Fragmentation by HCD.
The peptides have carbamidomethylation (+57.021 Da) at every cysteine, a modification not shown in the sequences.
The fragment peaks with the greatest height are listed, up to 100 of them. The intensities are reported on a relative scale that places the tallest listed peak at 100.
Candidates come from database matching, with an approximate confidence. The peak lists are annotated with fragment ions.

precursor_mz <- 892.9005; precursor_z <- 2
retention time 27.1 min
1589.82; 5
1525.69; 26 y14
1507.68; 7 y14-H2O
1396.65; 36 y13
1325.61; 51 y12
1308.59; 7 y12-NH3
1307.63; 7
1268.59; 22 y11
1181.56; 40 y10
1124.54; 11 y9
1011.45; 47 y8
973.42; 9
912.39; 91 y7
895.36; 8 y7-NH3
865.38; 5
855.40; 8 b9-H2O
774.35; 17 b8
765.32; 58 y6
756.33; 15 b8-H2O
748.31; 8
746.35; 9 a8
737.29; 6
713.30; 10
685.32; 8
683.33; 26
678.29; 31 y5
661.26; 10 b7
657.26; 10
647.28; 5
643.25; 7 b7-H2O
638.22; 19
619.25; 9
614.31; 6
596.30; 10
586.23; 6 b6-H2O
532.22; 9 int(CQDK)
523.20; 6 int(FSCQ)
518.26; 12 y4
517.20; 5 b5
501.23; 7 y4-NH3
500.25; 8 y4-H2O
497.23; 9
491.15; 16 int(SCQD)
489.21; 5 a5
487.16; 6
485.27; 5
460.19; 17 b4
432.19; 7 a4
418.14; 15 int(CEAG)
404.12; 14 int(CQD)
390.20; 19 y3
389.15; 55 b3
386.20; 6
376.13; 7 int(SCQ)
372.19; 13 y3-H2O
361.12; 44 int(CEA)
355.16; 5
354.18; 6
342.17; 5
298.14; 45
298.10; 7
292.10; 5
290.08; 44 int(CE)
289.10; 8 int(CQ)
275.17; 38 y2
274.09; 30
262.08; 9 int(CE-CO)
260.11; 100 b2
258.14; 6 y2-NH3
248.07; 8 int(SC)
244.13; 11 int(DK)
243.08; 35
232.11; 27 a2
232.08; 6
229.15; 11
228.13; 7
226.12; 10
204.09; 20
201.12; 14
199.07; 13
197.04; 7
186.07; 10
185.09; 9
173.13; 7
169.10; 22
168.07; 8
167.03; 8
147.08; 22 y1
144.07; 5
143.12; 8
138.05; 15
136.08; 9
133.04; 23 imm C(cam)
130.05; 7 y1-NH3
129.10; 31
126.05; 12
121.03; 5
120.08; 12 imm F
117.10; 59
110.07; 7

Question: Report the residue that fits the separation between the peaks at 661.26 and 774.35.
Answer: The gap comes to 113.09. The residue that fits is leucine or isoleucine (L/I), residue mass 113.08.

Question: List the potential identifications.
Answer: VCEAGSGLVFSCQDKQ
Chance of being right: 0.99

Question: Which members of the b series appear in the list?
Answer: b2, b3, b4, b5, b7 and b8.

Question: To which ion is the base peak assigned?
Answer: The signal at m/z 260.11 corresponds to b2, namely the first 2 residues (VC), charge 1+.